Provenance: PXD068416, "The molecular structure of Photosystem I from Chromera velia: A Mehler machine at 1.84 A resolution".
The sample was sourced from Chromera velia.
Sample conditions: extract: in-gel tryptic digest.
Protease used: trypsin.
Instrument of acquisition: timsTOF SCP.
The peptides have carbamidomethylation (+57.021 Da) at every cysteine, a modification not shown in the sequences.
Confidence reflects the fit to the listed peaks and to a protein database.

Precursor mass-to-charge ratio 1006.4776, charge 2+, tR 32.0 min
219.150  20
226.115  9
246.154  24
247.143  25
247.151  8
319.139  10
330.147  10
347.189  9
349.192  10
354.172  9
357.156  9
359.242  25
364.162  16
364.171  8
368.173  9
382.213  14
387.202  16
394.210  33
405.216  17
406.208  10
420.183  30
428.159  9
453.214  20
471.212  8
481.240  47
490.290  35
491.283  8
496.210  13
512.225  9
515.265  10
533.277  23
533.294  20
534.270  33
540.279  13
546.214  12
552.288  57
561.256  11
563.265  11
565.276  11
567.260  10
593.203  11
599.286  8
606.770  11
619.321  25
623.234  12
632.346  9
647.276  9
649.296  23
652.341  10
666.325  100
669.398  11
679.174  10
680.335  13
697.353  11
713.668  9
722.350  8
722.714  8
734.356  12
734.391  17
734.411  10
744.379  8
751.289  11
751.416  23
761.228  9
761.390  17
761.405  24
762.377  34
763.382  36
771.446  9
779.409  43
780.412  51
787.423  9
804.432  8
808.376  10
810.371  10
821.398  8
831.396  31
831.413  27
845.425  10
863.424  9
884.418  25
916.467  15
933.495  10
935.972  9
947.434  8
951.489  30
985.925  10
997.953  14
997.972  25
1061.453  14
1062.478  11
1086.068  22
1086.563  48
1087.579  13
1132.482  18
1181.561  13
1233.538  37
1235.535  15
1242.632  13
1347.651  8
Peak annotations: a2 219.150 | y2 246.154 | b2 247.143 | y3 359.242 | b3 394.210 | internal FSAN 420.183 | internal FFSA 453.214 | b4 481.240 | y4 490.290 | b5-H2O 534.270 | b5 552.288 | y5 619.321 | b6-NH3 649.296 | b6 666.325 | y6 734.356 | a7 751.416 | b7-H2O 761.405 | b7-NH3 762.377 | b7 779.409 | y7 831.396 | b8-NH3 863.424 | b9-H2O 933.495 | b9 951.489 | precursor-NH3^2 997.953 | y9 1061.453 | y10 1132.482 | b11 1181.561 | y11 1233.538
Possible peptides:
#1 VFFSANITADDPDEMIAR	99%
Modifications: none
Formula: C88H134N22O30S
Monoisotopic mass: 2010.9357 Da
Precursor mass error: +2.5 ppm
Intensity explained: 46%
Backbone bonds with an ion: 14 of 17
From protein: ribulose-bisphosphate carboxylase (rbcL, D9J1X1)
Position in protein: 306-323
Neutral mass: 2010.941 Da
Residues whose order the peaks leave open: V1-F2, A17-R18